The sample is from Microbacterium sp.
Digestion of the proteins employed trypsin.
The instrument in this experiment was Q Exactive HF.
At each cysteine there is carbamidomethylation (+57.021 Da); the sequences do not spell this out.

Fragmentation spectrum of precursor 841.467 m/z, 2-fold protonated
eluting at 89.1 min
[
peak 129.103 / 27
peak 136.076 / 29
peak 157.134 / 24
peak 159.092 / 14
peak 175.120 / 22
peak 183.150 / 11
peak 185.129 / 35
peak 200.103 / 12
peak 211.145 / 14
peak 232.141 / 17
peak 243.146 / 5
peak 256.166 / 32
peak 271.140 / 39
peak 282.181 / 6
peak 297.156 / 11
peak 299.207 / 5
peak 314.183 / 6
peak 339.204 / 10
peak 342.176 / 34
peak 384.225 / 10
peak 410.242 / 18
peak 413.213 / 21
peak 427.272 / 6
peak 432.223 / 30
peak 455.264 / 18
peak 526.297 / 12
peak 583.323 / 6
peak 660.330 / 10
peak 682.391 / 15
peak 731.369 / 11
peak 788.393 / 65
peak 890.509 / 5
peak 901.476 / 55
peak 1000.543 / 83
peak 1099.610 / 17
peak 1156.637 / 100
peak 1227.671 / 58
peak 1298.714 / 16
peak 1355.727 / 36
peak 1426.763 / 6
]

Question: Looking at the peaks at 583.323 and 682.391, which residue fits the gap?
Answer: The peaks are 99.068 apart, matching valine (V) with residue mass 99.068.

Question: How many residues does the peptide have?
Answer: It contains 19 residues.

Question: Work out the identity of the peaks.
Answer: y1 at 175.120, y2 at 232.141, y4 at 432.223, y6 at 660.330, y7 at 731.369, y8 at 788.393, y9 at 901.476, y10 at 1000.543, y11 at 1099.610, y12 at 1156.637, y13 at 1227.671, y14 at 1298.714, y15 at 1355.727, y16 at 1426.763, b2 at 185.129, b3 at 256.166, b5 at 384.225, b6 at 455.264, b7 at 526.297, b8 at 583.323, b9 at 682.391, a2 at 157.134, int AAG at 200.103, int AAGA at 271.140

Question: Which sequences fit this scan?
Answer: AIAAGAAGVVIGALDAEGR, high, 99%